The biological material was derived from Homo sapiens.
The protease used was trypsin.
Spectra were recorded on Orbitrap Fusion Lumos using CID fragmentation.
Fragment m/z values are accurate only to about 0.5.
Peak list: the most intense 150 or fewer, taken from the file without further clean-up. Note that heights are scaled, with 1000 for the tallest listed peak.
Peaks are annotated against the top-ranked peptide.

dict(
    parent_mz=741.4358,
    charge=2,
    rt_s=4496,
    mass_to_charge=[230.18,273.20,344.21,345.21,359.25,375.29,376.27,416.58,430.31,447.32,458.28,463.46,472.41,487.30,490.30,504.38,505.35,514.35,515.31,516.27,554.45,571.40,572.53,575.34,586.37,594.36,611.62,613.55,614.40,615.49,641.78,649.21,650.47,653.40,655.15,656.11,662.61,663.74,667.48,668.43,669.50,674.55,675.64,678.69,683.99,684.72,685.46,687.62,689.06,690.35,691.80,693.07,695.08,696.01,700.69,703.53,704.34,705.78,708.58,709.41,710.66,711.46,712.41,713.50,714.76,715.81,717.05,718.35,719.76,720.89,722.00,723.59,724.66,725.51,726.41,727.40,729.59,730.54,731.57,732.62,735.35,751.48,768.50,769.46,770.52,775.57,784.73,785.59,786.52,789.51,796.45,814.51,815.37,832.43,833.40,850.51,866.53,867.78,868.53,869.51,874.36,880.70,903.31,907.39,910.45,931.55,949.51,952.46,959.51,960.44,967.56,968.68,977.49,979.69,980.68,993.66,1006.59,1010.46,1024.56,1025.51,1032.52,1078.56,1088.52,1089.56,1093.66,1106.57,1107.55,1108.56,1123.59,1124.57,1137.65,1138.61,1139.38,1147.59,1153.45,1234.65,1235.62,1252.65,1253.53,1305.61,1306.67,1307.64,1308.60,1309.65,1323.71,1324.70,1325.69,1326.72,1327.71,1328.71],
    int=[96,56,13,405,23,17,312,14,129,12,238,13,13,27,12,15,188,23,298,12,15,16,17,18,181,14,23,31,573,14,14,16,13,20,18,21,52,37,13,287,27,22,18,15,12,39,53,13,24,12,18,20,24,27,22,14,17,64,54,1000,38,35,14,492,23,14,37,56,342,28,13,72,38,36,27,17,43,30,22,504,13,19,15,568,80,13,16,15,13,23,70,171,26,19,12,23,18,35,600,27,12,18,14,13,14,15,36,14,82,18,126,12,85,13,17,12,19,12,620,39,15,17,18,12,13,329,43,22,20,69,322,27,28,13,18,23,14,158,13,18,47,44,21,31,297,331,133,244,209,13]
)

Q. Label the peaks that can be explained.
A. y7 at 1024.56 | y5 at 868.53 | b4 at 614.40 | y4 at 769.46 | parent-H2O²⁺ at 732.62 | b5 at 713.50 | b1 at 345.21 | b8 at 1106.57 | y8 at 1137.65 | y1 at 376.27 | b3 at 515.31 | y3 at 668.43 | b2 at 458.28 | y2 at 505.35 | a4 at 586.37 | b6 at 814.51 | a2 at 430.31 | y6 at 967.56 | b7 at 977.49 | b7-H2O at 959.51 | y4 M+1 at 770.52 | b6-H2O at 796.45 | a5 at 685.46 | b8 M+1 at 1107.55 | y7 M+1 at 1025.51 | y5 M+1 at 869.51 | y8 M+1 at 1138.61 | y3 M+1 at 669.50 | b6 M+1 at 815.37 | y1-NH3 at 359.25 | y5-H2O at 850.51 | b7-H2O M+1 at 960.44 | b4 M+1 at 615.49 | y6 M+1 at 968.68 | b3 M+1 at 516.27

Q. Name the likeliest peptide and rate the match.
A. [TMT6plex]-DIGVVTYEK[TMT6plex] - 0.99

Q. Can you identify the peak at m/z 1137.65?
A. m/z 1137.65 is identified as y8, representing the last 8 residues (IGVVTYEK), charge 1+.